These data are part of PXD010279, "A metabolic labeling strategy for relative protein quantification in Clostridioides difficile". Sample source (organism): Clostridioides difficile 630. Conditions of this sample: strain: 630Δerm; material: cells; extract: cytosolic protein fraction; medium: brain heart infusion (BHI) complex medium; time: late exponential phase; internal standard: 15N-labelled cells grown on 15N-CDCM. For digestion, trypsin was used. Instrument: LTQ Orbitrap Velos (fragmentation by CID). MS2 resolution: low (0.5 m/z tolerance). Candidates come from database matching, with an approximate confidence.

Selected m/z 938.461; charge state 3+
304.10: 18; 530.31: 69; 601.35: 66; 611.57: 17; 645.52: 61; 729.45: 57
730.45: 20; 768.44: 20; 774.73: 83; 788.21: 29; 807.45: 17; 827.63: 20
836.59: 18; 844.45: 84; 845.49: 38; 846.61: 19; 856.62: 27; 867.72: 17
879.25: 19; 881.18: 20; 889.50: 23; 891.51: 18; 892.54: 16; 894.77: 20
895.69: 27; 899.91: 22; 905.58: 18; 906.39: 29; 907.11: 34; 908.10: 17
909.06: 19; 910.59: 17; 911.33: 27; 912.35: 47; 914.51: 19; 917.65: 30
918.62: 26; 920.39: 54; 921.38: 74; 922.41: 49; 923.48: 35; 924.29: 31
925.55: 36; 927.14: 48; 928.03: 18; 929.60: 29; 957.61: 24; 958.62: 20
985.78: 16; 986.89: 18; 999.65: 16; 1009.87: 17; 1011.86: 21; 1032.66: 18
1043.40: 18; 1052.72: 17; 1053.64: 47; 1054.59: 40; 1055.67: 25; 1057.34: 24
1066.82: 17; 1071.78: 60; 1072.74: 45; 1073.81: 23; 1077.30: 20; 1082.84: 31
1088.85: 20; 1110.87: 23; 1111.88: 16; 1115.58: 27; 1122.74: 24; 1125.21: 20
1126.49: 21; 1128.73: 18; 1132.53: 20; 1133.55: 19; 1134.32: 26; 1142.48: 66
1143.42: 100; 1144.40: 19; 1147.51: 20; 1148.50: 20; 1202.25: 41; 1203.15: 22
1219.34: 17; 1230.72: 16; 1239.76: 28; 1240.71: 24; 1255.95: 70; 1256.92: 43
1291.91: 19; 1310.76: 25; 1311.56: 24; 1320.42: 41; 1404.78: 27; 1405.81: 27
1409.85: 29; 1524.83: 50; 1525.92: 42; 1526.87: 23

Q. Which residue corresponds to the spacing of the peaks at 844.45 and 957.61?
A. Observed difference: 113.16. Matching residue: leucine or isoleucine (L/I). Residue mass: 113.08.

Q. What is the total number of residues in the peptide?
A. The peptide is 24 residues long.

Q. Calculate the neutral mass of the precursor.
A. Taking the proton mass 1.00728 off the m/z and then multiplying by 3 gives 2812.361 Da.

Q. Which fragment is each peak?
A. y_2 +ER = 304.10; y_4 +PE = 530.31; y_5 +A = 601.35; y_6 +K = 729.45; y_7 +D = 844.45; y_8 +I = 957.61; y_9 +N = 1071.78; y_11++ +FA = 645.52; y_12 +D = 1404.78; y_14++ +AV = 788.21; y_16++ +GE = 881.18; y_19++ +YQL = 1082.84; y_20+++ +R = 774.73; b_8 = 1053.64; b_10 +GE = 1239.76; b_11 +A = 1310.76; b_12 +V = 1409.85; b_13 +D = 1524.83; b_14++ +F = 836.59; b_17++ +ANI = 985.78; b_18++ +D = 1043.40; b_22++ = 1255.95; b_23++ +E = 1320.42; b_14-H2O++ = 827.63; b_20++ or y_10 = 1142.48; y_6 isotope = 730.45; y_7 isotope = 845.49; b_8 isotope = 1054.59; y_9 isotope = 1072.74; b_10 isotope = 1240.71; b_11 isotope = 1311.56; y_12 isotope = 1405.81; b_13 isotope = 1525.92

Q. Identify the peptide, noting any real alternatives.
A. TLYDRYQLGEAVDFANIDKAPEER
Probability: 99%

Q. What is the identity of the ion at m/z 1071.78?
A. The peak at m/z 1071.78 is y_9: the last 9 residues (NIDKAPEER), charge 1+.

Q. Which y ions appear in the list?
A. y2, y4, y5, y6, y7, y8, y9, y11, y12, y14, y16, y19 and y20.